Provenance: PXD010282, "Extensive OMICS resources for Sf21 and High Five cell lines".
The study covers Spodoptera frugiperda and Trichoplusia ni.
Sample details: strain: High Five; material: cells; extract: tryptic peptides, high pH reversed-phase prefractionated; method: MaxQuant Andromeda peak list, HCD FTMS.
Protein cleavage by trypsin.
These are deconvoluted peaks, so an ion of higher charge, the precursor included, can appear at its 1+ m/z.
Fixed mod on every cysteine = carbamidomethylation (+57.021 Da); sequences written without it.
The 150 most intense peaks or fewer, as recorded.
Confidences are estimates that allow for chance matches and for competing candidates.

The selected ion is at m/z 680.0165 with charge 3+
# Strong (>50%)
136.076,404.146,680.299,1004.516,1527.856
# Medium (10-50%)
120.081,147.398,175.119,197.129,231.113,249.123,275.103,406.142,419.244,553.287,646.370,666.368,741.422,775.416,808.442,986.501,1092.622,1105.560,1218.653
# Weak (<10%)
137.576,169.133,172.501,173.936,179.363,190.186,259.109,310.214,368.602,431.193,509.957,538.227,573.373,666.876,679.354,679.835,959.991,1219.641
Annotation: 175.119 y1, 1004.516 y8, 1105.560 y9, 553.287 y9^2, 1218.653 y10, 666.368 y11^2, 1527.856 y13, 775.416 y6-H2O, 986.501 y8-H2O, 259.109 b2-H2O, 406.142 b3-H2O, 249.123 a2, 169.133 int. PV-CO, 197.129 int. PV, 310.214 int. PVI, 431.193 int. M(+15.99)SPV, 120.081 imm F, 666.876 y11^2 iso1
Call: EFM(+15.99)SPVILTPNKVEFDR [fairly high, 90%]
Precursor mass error: +1.7 ppm; Explained intensity: 49%; Bond coverage: 6 of 16; Species: Trichoplusia ni; Measured neutral mass: 2037.028 Da